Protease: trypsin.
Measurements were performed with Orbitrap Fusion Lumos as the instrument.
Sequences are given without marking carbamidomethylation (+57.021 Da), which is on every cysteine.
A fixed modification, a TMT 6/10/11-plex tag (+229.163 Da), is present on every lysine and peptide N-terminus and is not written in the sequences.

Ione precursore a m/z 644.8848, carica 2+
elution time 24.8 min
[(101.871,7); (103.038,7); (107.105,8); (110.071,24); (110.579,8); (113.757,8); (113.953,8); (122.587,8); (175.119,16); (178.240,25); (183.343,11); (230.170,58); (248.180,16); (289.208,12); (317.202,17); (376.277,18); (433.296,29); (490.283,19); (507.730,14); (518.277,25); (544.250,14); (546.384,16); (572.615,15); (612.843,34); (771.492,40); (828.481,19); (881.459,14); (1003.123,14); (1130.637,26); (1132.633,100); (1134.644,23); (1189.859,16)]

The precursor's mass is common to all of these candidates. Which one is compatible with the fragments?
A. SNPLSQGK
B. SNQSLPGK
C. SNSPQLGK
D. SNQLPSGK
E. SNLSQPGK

C, namely SNSPQLGK. A count of matched b and y ions gives 3 for A, 3 for B, 6 for C, 3 for D and 3 for E.

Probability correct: 99%
What each peak is: 230.170 = whole tag; 771.492 = y5; 433.296 = y2; 518.277 = b3; 490.283 = a3; 376.277 = y1; 317.202 = b1; 546.384 = y3; 289.208 = a1